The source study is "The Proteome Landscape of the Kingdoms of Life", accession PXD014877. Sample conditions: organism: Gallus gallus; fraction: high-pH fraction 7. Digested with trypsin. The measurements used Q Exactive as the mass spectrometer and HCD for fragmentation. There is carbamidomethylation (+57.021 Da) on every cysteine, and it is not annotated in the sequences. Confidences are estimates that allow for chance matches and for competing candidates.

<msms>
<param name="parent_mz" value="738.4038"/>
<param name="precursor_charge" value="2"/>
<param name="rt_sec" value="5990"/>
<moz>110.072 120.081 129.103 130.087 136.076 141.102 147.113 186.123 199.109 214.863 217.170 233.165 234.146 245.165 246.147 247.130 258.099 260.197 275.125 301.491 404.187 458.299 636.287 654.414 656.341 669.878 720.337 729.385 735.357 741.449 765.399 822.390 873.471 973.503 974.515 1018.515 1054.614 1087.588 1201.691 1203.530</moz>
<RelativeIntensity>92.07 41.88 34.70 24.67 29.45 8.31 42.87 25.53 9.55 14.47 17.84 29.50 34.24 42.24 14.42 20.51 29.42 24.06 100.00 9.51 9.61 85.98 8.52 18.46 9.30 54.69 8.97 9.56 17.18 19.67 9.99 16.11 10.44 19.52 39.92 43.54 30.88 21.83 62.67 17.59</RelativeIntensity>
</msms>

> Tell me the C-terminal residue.
Residue: lysine (K).

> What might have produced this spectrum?
HHFDVVSPVPTIK
ID confidence: high
Alternatives: none found

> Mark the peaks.
mz,ion
147.113,y1
260.197,y2
458.299,y4
654.414,y6
741.449,y7
1054.614,y10
1201.691,y11
669.878,y12 2+
275.125,b2
636.287,b5
735.357,b6
822.390,b7
1018.515,b9
129.103,y1-H2O
130.087,y1-NH3
404.187,b3-H2O
656.341,b12-H2O 2+
247.130,a2
199.109,int(PT)
110.072,immonium H
120.081,immonium F

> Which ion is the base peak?
Peak m/z 275.125 -> b2: the first 2 residues (HH), charge 1+.